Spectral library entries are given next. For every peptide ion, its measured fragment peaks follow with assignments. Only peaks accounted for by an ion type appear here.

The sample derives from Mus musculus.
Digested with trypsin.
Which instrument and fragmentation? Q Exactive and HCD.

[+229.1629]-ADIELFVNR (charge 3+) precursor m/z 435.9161
m/z: 102.055, intensity: 30, ion: Imm-E
m/z: 112.087, intensity: 4, ion: Imm-R-17
m/z: 120.081, intensity: 68, ion: Imm-F
m/z: 157.108, intensity: 1, ion: y1-18
m/z: 158.092, intensity: 6, ion: y1-17
m/z: 175.119, intensity: 26, ion: y1
m/z: 214.118, intensity: 3, ion: int. VN
m/z: 219.149, intensity: 12, ion: int. FV-28
m/z: 230.170, intensity: 10, ion: whole tag
m/z: 233.164, intensity: 7, ion: int. LF-28
m/z: 247.143, intensity: 3, ion: int. FV
m/z: 261.159, intensity: 5, ion: int. LF
m/z: 268.153, intensity: 1, ion: y4(2+)
m/z: 272.135, intensity: 19, ion: y2-17
m/z: 273.211, intensity: 2, ion: a1
m/z: 289.161, intensity: 16, ion: y2
m/z: 301.206, intensity: 8, ion: b1
m/z: 371.203, intensity: 5, ion: y3-17
m/z: 388.229, intensity: 33, ion: y3
m/z: 416.233, intensity: 100, ion: b2
m/z: 501.322, intensity: 8, ion: a3
m/z: 518.271, intensity: 3, ion: y4-17
m/z: 529.317, intensity: 35, ion: b3
m/z: 535.297, intensity: 43, ion: y4
m/z: 630.365, intensity: 13, ion: a4
m/z: 640.347, intensity: 1, ion: b4-18
m/z: 648.381, intensity: 17, ion: y5
m/z: 658.359, intensity: 49, ion: b4
m/z: 743.449, intensity: 2, ion: a5
m/z: 759.412, intensity: 2, ion: y6-18
m/z: 771.443, intensity: 5, ion: b5
m/z: 777.421, intensity: 2, ion: y6
Match confidence: almost certain, 99%

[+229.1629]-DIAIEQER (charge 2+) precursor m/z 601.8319
m/z: 101.071, intensity: 13, ion: Imm-Q
m/z: 102.055, intensity: 20, ion: Imm-E
m/z: 112.087, intensity: 14, ion: Imm-R-17
m/z: 157.133, intensity: 4, ion: int. IA-28
m/z: 158.092, intensity: 26, ion: y1-17
m/z: 175.119, intensity: 100, ion: y1
m/z: 185.128, intensity: 5, ion: int. IA
m/z: 230.170, intensity: 56, ion: whole tag
m/z: 240.097, intensity: 14, ion: int. EQ-18
m/z: 243.133, intensity: 4, ion: int. IE
m/z: 258.108, intensity: 8, ion: int. EQ
m/z: 287.134, intensity: 11, ion: y2-17
m/z: 304.161, intensity: 7, ion: y2
m/z: 345.196, intensity: 60, ion: b1
m/z: 415.193, intensity: 7, ion: y3-17
m/z: 430.285, intensity: 16, ion: a2
m/z: 432.219, intensity: 31, ion: y3
m/z: 458.280, intensity: 31, ion: b2
m/z: 501.322, intensity: 6, ion: a3
m/z: 529.317, intensity: 86, ion: b3
m/z: 561.262, intensity: 8, ion: y4
m/z: 592.826, intensity: 4, ion: parent-18(2+)
m/z: 614.405, intensity: 8, ion: a4
m/z: 642.401, intensity: 54, ion: b4
m/z: 674.345, intensity: 11, ion: y5
m/z: 743.453, intensity: 5, ion: a5
m/z: 745.382, intensity: 24, ion: y6
m/z: 771.443, intensity: 42, ion: b5
m/z: 858.466, intensity: 60, ion: y7
m/z: 871.503, intensity: 5, ion: a6
m/z: 899.502, intensity: 15, ion: b6
m/z: 1028.539, intensity: 8, ion: b7
Match confidence: almost certain, 99%

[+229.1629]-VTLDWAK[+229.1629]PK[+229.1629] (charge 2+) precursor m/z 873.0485
m/z: 230.170, intensity: 100, ion: whole tag
m/z: 301.243, intensity: 20, ion: a1
m/z: 329.238, intensity: 25, ion: b1
m/z: 376.275, intensity: 23, ion: y1
m/z: 430.285, intensity: 15, ion: b2
m/z: 455.317, intensity: 5, ion: y2-18
m/z: 473.327, intensity: 64, ion: y2
m/z: 543.369, intensity: 6, ion: b3
m/z: 544.354, intensity: 15, ion: y5(2+)
m/z: 615.380, intensity: 7, ion: int. WAK[+229.1629]
m/z: 636.888, intensity: 10, ion: b7(2+)
m/z: 658.396, intensity: 48, ion: b4
m/z: 708.932, intensity: 4, ion: y8(2+)
m/z: 816.477, intensity: 4, ion: a5
m/z: 830.584, intensity: 10, ion: y3
m/z: 844.475, intensity: 9, ion: b5
m/z: 864.043, intensity: 5, ion: parent-18(2+)
m/z: 897.493, intensity: 4, ion: b6-18
m/z: 901.621, intensity: 10, ion: y4
m/z: 915.510, intensity: 11, ion: b6
m/z: 1087.701, intensity: 21, ion: y5
m/z: 1202.726, intensity: 7, ion: y6
m/z: 1244.775, intensity: 6, ion: a7
m/z: 1272.769, intensity: 16, ion: b7
m/z: 1315.814, intensity: 4, ion: y7
m/z: 1416.856, intensity: 9, ion: y8
Match confidence: almost certain, 99%

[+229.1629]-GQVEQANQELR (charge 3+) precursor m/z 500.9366
m/z: 101.071, intensity: 26, ion: Imm-Q
m/z: 102.055, intensity: 40, ion: Imm-E
m/z: 112.087, intensity: 6, ion: Imm-R-17
m/z: 158.092, intensity: 12, ion: y1-17
m/z: 175.119, intensity: 63, ion: y1
m/z: 228.133, intensity: 3, ion: int. QV
m/z: 230.113, intensity: 5, ion: int. EQ-28
m/z: 230.170, intensity: 13, ion: whole tag
m/z: 240.097, intensity: 8, ion: int. EQ-18
m/z: 243.108, intensity: 4, ion: int. NQ
m/z: 258.107, intensity: 5, ion: int. EQ
m/z: 271.176, intensity: 5, ion: y2-17
m/z: 287.191, intensity: 18, ion: b1
m/z: 288.203, intensity: 29, ion: y2
m/z: 387.255, intensity: 19, ion: a2
m/z: 415.250, intensity: 100, ion: b2
m/z: 417.245, intensity: 8, ion: y3
m/z: 486.323, intensity: 24, ion: a3
m/z: 497.292, intensity: 5, ion: b3-17
m/z: 514.318, intensity: 53, ion: b3
m/z: 528.276, intensity: 7, ion: y4-17
m/z: 545.303, intensity: 12, ion: y4
m/z: 615.367, intensity: 7, ion: a4
m/z: 642.317, intensity: 6, ion: y5-17
m/z: 643.360, intensity: 32, ion: b4
m/z: 659.346, intensity: 22, ion: y5
m/z: 713.356, intensity: 4, ion: y6-17
m/z: 730.383, intensity: 24, ion: y6
m/z: 771.418, intensity: 8, ion: b5
m/z: 841.415, intensity: 9, ion: y7-17
m/z: 858.440, intensity: 12, ion: y7
Match confidence: almost certain, 99%